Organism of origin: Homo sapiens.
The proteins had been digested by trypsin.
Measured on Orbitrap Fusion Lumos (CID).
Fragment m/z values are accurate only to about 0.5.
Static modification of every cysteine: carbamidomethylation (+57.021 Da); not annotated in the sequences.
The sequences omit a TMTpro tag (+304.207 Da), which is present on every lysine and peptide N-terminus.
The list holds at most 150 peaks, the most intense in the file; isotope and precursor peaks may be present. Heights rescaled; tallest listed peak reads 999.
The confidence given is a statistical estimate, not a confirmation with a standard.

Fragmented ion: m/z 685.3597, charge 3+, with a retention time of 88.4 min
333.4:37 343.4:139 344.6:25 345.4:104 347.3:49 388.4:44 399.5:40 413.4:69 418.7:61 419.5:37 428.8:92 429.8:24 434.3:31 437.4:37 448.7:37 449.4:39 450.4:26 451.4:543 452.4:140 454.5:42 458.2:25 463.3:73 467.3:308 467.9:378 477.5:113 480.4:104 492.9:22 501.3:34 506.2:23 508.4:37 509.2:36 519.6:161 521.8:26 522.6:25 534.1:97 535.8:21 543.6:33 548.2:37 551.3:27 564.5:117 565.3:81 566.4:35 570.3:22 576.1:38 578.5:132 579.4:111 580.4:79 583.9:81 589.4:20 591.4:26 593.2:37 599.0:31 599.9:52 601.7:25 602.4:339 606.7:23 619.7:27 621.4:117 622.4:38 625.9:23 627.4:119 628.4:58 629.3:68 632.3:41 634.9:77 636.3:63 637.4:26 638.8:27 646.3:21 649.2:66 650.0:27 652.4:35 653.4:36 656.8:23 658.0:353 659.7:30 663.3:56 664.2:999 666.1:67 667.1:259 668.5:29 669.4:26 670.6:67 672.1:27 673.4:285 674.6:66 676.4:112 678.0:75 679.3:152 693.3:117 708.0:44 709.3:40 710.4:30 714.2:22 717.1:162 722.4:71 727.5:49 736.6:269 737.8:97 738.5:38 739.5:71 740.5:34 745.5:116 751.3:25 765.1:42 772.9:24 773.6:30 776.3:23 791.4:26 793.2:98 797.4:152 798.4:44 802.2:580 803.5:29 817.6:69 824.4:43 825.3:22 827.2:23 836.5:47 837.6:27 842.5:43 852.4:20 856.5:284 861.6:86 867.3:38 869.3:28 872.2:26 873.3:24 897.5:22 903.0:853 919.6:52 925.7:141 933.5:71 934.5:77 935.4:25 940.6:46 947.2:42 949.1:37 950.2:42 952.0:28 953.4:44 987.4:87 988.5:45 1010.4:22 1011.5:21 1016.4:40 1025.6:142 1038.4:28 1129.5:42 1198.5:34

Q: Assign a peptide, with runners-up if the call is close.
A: M(ox)LQYCLQGLFHPAR
How sure: almost certain, 99%

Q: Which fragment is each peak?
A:
- 343.4: y_3
- 480.4: y_4
- 519.6: y_9 2+
- 627.4: y_5
- 628.4: y_5 13C
- 658.0: b_8 2+
- 676.4: b_3-NH3
- 679.3: p-H2O 3+
- 693.3: b_3
- 745.5: y_12 2+
- 797.4: y_7
- 798.4: y_7 13C
- 802.2: y_13 2+
- 856.5: b_4 or b_11 2+
- 925.7: y_8
- 1016.4: b_5
- 1129.5: b_6

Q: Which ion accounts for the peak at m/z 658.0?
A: That peak, m/z 658.0, is b_8 2+: the first 8 residues (MLQYCLQG), charge 2+.

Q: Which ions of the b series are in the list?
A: b3, b5, b6 and b8.

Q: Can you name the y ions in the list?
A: y3, y4, y5, y7, y8, y9, y12 and y13.

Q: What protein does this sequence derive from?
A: Splicing factor 3B subunit 1 (SF3B1, O75533), residues 1246 to 1259.